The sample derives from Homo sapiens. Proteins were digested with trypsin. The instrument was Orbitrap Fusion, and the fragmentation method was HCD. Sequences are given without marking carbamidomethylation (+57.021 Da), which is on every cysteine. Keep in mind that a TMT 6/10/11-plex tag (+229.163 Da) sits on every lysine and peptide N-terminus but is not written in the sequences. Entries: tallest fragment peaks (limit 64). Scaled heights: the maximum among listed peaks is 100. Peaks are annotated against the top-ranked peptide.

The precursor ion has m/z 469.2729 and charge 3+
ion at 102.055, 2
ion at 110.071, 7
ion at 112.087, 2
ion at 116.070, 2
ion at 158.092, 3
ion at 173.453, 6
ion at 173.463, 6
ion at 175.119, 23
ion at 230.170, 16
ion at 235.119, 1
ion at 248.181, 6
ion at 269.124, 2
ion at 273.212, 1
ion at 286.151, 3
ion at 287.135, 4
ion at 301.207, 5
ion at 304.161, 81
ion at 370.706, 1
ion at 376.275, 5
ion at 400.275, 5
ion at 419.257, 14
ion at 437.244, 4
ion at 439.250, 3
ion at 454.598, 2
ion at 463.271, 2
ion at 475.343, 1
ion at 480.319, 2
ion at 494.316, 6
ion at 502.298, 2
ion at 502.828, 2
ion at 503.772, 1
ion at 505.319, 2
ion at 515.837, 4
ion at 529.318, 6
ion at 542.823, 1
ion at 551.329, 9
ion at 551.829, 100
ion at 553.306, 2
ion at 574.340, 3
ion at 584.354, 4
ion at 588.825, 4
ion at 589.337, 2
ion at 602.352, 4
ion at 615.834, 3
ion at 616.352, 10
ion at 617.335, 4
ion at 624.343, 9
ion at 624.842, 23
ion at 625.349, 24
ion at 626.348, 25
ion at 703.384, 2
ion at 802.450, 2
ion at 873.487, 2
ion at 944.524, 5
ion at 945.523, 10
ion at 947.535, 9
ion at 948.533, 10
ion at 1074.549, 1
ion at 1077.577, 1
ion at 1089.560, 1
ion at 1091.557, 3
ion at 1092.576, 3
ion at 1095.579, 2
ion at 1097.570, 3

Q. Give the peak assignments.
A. 175.12 y1, 304.16 y2, 439.25 y5^2+, 503.77 y6^2+, 553.31 y7^2+, 301.21 b1, 400.28 b2, 529.32 b3, 494.32 b5^2+, 551.83 b6^2+, 616.35 b7^2+, 158.09 y1-NH3, 286.15 y2-H2O, 287.14 y2-NH3, 542.82 b6-H2O^2+, 273.21 a1, 463.27 precursor-H2O^3+, 574.34 int TKD, 703.38 int ETKD, 102.06 E immonium, 112.09 R-NH3 immonium, 230.17 cleaved tag

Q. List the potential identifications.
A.
#1 AVETKDER, probability 99%

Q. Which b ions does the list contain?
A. b1, b2, b3, b5, b6 and b7.

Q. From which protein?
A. Bridging integrator 2 (BIN2, Q9UBW5), residues 35 to 42.

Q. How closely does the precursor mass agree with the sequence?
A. The calculated m/z equals 469.2732; accordingly, the error equals -0.7 ppm.